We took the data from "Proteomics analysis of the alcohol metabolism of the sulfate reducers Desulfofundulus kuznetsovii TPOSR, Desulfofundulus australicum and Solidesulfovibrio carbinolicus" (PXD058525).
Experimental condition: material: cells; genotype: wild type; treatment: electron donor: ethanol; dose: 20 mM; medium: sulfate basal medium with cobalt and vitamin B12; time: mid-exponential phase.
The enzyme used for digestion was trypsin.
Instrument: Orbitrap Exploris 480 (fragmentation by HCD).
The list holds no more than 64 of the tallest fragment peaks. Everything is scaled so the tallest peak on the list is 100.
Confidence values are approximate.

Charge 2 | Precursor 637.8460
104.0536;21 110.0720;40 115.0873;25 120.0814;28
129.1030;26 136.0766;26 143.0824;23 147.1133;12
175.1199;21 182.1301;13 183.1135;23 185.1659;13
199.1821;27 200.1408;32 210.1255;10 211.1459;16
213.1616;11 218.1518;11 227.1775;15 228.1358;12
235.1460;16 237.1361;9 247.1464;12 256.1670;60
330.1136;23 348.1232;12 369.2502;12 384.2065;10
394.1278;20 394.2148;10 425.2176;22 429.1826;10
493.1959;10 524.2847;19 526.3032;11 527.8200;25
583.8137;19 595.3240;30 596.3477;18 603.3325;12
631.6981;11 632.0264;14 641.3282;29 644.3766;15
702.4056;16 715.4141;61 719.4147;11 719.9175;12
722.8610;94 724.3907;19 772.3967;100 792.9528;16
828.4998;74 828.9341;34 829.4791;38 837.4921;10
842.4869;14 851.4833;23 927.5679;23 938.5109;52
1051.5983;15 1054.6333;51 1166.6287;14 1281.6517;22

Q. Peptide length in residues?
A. Number of residues: 11.

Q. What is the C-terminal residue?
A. Residue: arginine (R).

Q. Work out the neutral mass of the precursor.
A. The calculation (m/z − 1.00728) × 2 returns 1273.677 Da.

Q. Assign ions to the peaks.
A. 104.05 immonium M, 175.12 y1+, 330.11 b3-H2O+, 348.12 b3+, 429.18 b4-H2O+, 644.38 y5+, 715.41 y6+, 828.50 y7+, 927.57 y8+

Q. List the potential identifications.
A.
1. ESMVLAEQVLR (0.99)

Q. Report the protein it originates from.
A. histidine kinase (C3Y92_18475, A0A4P6HPS8, Solidesulfovibrio carbinolicus), residues 75 to 85.

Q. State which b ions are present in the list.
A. b3.

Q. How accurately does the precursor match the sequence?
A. The calculated m/z is 637.8423, so the error is +5.8 ppm.

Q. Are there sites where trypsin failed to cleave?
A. No.